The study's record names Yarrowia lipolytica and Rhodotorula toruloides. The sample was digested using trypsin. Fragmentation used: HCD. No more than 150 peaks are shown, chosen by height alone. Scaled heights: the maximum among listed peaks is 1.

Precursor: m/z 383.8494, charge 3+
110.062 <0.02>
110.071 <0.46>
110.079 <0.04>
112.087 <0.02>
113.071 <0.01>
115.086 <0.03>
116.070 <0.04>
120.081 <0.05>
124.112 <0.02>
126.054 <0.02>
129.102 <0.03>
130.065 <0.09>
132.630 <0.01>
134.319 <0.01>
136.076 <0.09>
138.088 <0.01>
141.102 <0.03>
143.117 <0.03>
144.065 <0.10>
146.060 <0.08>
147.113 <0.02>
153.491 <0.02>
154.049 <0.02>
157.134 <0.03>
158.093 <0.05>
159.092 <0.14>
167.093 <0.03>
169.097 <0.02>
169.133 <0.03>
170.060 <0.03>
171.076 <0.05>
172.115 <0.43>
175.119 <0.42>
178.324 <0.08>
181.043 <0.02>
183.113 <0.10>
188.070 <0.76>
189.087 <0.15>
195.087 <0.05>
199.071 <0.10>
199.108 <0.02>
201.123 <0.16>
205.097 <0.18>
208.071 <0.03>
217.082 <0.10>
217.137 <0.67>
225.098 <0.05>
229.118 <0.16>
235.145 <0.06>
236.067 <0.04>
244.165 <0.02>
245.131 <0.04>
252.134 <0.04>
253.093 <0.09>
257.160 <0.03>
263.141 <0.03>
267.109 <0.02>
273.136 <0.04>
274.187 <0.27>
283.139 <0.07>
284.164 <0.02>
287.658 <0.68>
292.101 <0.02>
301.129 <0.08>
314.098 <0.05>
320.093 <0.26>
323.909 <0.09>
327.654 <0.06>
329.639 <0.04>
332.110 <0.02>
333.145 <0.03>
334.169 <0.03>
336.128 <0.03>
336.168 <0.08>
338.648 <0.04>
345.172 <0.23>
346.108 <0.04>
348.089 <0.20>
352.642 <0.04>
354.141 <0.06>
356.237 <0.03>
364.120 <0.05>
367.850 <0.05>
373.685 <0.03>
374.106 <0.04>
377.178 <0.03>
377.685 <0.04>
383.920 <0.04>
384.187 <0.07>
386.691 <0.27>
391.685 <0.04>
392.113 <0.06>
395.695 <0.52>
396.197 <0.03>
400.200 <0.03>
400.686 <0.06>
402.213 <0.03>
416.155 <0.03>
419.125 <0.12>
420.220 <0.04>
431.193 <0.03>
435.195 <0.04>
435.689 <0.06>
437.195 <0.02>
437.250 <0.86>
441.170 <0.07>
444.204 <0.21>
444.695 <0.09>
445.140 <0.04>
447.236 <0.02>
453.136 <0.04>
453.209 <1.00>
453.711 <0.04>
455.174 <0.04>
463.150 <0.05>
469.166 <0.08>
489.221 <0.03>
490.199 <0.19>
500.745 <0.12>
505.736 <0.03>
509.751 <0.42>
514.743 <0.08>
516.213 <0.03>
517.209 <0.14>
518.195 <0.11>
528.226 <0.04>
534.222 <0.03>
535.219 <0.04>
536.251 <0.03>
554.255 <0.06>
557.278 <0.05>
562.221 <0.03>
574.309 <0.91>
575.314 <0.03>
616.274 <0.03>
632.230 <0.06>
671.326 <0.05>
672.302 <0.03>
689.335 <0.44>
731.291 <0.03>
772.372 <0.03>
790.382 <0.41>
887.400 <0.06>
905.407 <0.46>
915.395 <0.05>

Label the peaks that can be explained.
175.119 y1+
274.187 y2+
437.250 y3+
574.309 y4+
287.658 y4++
689.335 y5+
345.172 y5++
790.382 y6+
395.695 y6++
905.407 y7+
453.209 y7++
509.751 y8++
245.131 b2+
158.093 y1-NH3+
257.160 y2-NH3+
420.220 y3-NH3+
557.278 y4-NH3+
671.326 y5-H2O+
336.168 y5-H2O++
772.372 y6-H2O+
386.691 y6-H2O++
887.400 y7-H2O+
444.204 y7-H2O++
444.695 y7-NH3++
500.745 y8-H2O++
217.137 a2+
189.087 internal DT-CO
199.071 internal DT-H2O
201.123 internal LD-CO
217.082 internal DT
225.098 internal DH-CO
229.118 internal LD
235.145 internal YV-CO
253.093 internal DH
263.141 internal YV
273.136 internal HY-CO
301.129 internal HY
314.098 internal DTD-H2O
332.110 internal DTD
336.128 internal TDH-H2O
354.141 internal TDH
400.200 internal HYV
416.155 internal DHY
469.166 internal DTDH
110.071 immonium H
112.087 immonium R-NH3
136.076 immonium Y
396.197 y6++ iso1
453.711 y7++ iso1
575.314 y4+ iso1

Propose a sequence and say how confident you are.
MLDTDHYVR, probability 0.99

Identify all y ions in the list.
y1, y2, y3, y4, y5, y6, y7 and y8.

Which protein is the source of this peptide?
Uncharacterized protein (FGENESH: predicted gene_5.224, A0A0K3CD47, Rhodotorula toruloides), residues 743 to 751 (not unique: other genes encoding it, 3).